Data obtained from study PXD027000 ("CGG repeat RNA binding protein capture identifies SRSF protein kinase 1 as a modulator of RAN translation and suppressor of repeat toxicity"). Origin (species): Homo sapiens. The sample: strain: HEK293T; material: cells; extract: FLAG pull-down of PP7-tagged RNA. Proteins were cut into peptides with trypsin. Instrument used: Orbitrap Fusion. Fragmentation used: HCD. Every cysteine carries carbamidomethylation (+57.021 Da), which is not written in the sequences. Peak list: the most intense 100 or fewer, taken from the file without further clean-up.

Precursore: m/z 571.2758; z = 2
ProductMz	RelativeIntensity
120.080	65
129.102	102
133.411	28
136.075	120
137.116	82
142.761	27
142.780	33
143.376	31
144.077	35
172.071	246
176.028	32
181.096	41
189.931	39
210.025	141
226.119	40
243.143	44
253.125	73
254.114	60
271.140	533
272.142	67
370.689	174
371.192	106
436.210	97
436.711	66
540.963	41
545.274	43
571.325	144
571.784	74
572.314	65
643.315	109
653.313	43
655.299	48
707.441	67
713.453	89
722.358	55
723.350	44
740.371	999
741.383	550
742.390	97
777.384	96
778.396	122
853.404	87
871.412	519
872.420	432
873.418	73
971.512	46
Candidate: NGVMPSHFSR(+10) - 85%
Modified residues: a heavy SILAC label on R10 | Formula: C42[13C]6H74N12[15N]4O14S | Calculated mass: 1140.5374 Da | Share of listed intensity explained: 62% | Backbone bonds with an ion: 4 of 9 | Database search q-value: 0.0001 | Species: Homo sapiens | Observed mass: 1140.537 Da
Peak assignments: imm. F 120.08, a2+ 144.08, b2+ 172.07, a3+ 243.14, b3-NH3+ 254.11, b3+ 271.14, b3+ isotope 272.14, y6++ 370.69, y6++ isotope 371.19, y7++ 436.21, y7++ isotope 436.71, y5+ 643.32, y6-H2O+ 722.36, y6-NH3+ 723.35, y6+ 740.37, y7-H2O+ 853.40, y7+ 871.41, y7+ isotope 872.42, y7+ 2nd isotope 873.42